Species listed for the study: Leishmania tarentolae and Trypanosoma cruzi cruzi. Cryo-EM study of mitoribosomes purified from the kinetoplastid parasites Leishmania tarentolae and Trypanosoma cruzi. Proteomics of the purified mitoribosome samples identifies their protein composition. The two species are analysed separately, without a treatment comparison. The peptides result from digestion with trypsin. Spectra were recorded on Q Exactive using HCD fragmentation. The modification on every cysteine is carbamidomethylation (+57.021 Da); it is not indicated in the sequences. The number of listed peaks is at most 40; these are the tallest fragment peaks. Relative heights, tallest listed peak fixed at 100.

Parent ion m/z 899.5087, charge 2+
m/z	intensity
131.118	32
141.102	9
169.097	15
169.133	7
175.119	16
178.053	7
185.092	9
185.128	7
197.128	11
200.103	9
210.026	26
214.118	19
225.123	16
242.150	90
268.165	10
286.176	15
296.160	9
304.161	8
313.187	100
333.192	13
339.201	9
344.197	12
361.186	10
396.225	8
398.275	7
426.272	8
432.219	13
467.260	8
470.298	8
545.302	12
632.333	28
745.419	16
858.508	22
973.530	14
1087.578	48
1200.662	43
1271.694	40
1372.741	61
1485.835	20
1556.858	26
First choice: LQALTALNDLLSLQER, probability 99%
Modified residues: none
Formula: C78H136N22O26
Theoretical neutral mass: 1796.9996 Da
Matched intensity: 76%
Bond coverage: 14 of 15
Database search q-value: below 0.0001
Protein match: Pentacotripeptide-repeat region of PRORP domain-containing protein (LtaPh_1809200, A0A640KFG6)
Location: 279-294
Species: Leishmania tarentolae
Observed mass: 1797.003 Da
Marked peaks:
131.118	32	unassigned
141.102	9	unassigned
169.097	15	unassigned
169.133	7	unassigned
175.119	16	y1
178.053	7	unassigned
185.092	9	unassigned
185.128	7	internal AL
197.128	11	unassigned
200.103	9	internal QA
210.026	26	unassigned
214.118	19	unassigned
225.123	16	b2-17
242.150	90	b2
268.165	10	internal ALT-18
286.176	15	internal ALT
296.160	9	b3-17
304.161	8	y2
313.187	100	b3
333.192	13	unassigned
339.201	9	unassigned
344.197	12	unassigned
361.186	10	unassigned
396.225	8	unassigned
398.275	7	a4
426.272	8	b4
432.219	13	y3
467.260	8	unassigned
470.298	8	unassigned
545.302	12	y4
632.333	28	y5
745.419	16	y6
858.508	22	y7
973.530	14	y8
1087.578	48	y9
1200.662	43	y10
1271.694	40	y11
1372.741	61	y12
1485.835	20	y13
1556.858	26	y14